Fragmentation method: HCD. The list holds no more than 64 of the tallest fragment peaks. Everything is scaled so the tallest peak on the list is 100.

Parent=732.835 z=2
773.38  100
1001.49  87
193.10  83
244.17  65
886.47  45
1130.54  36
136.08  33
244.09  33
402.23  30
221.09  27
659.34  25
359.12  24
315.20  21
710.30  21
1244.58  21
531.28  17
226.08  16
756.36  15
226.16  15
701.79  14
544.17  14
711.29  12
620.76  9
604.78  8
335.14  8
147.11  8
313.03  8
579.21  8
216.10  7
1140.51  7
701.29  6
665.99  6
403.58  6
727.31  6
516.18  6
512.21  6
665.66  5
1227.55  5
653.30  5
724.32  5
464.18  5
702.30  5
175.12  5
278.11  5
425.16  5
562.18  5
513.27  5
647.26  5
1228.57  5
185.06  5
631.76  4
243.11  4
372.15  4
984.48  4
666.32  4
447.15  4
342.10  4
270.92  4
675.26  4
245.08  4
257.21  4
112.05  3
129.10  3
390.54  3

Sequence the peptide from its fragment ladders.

The precursor at m/z 732.835, charge 2+, has a neutral mass of 1463.655 Da.

y ions: C-terminus first, starting mass water plus a proton (19.018):
y1 147.11: +128.09 = K
y2 244.17: +97.06 = P
y3 315.20: +71.03 = A
y4 402.23: +87.03 = S
y5 531.28: +129.05 = E
y6 659.34: +128.06 = Q
y7 773.38: +114.04 = N
y8 886.47: +113.09 = L/I
y9 1001.49: +115.02 = D
y10 1130.54: +129.05 = E
y11 1244.58: +114.04 = N
Step from the final y ion to the whole peptide (MH+): 220.08 = a gap (could be G + Y, in either order)

b ions, from the N-terminus, starting at a proton (1.007):
b2 221.09: +220.08 = a gap (could be G + Y, in either order)
b3 335.14: +114.05 = N
b4 464.18: +129.04 = E

Putting the steps together: <gap 220.08>NEDLNQESAPK. This is not a full sequence. Read L as L or I.

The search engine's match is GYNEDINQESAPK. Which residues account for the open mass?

220.08 Da is GY, whose residues add up to 220.085.
Its calculated mass is 1463.653 Da, and the precursor gives 1463.655.

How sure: secure, 99%
Peak labels: 773.38 -> y(7) | 1001.49 -> y(9) | 193.10 -> a(2) | 244.17 -> y(2) | 886.47 -> y(8) | 1130.54 -> y(10) | 136.08 -> imm Y | 244.09 -> int(NE) | 402.23 -> y(4) | 221.09 -> b(2) | 659.34 -> y(6) | 359.12 -> int(NED) | 315.20 -> y(3) | 1244.58 -> y(11) | 531.28 -> y(5) | 226.08 -> int(NE-H2O) | 756.36 -> y(7)-NH3 | 226.16 -> y(2)-H2O | 335.14 -> b(3) | 147.11 -> y(1) | 216.10 -> int(NE-CO) | 1227.55 -> y(11)-NH3 | 724.32 -> precursor-NH3^2+ | 464.18 -> b(4) | 278.11 -> int(YN) | 562.18 -> b(5)-NH3 | 513.27 -> y(5)-H2O | 243.11 -> int(NQ) | 372.15 -> int(NQE) | 447.15 -> b(4)-NH3 | 675.26 -> b(6)-NH3 | 245.08 -> int(ED) | 129.10 -> y(1)-H2O